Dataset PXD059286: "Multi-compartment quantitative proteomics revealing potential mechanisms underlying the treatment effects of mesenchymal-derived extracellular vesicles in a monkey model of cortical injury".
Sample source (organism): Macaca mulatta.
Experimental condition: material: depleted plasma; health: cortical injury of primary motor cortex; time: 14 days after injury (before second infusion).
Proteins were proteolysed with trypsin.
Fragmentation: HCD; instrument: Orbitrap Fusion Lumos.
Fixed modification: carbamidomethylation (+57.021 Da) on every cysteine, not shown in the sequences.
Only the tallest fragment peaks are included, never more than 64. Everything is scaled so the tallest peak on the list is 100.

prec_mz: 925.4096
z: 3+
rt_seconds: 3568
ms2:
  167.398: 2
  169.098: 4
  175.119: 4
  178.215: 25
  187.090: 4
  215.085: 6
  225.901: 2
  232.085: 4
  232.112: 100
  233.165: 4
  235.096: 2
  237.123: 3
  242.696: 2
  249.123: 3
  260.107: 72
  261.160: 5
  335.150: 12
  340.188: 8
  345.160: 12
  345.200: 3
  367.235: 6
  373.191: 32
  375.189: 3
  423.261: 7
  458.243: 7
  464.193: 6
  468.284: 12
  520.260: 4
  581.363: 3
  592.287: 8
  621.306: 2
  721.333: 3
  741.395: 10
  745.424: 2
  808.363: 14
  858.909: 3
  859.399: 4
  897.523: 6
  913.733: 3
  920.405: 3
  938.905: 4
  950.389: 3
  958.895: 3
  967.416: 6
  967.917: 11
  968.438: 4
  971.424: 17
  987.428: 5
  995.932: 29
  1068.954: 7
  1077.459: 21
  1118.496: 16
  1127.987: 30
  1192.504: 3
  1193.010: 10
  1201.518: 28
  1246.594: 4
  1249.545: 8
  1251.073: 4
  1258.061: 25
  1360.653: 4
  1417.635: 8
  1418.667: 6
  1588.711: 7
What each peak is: 175.119 is y(1) +R, 335.150 is y(2) +C, 464.193 is y(3) +E, 592.287 is y(4) +K, 721.333 is y(5) +E, 808.363 is y(6) +S, 971.424 is y(7) +Y, 1118.496 is y(8) +F, 1246.594 is y(9) +K, 1588.711 is y(13), 938.905 is y(15)^2 +CQ, 967.416 is y(16)^2 +G, 995.932 is y(17)^2 +G, 1077.459 is y(18)^2 +Y, 1127.987 is y(19)^2 +T, 1201.518 is y(20)^2 +F, 1258.061 is y(21)^2 +L, 260.107 is b(2) +CV, 373.191 is b(3) +L, 520.260 is b(4) +F, 621.306 is b(5) +T, 958.895 is y(16)-17^2, 1068.954 is y(18)-17^2, 1192.504 is y(20)-18^2, 1193.010 is y(20)-17^2, 1249.545 is y(21)-17^2, 232.112 is a(2), 345.200 is a(3), 233.165 is LF-28 internal, 249.123 is FT internal, 261.160 is LF internal, 967.917 is y(16)^2 iso1
Call: CVLFTYGGCQGNGNKFYSEKECR, 99%
PTMs: only the fixed ones | Error: +0.8 ppm | Bond coverage: 17 of 22 | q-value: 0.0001 | Neutral mass: 2773.207 Da | Order not shown by the fragments: C1-V2, C9-Q10, G11-N14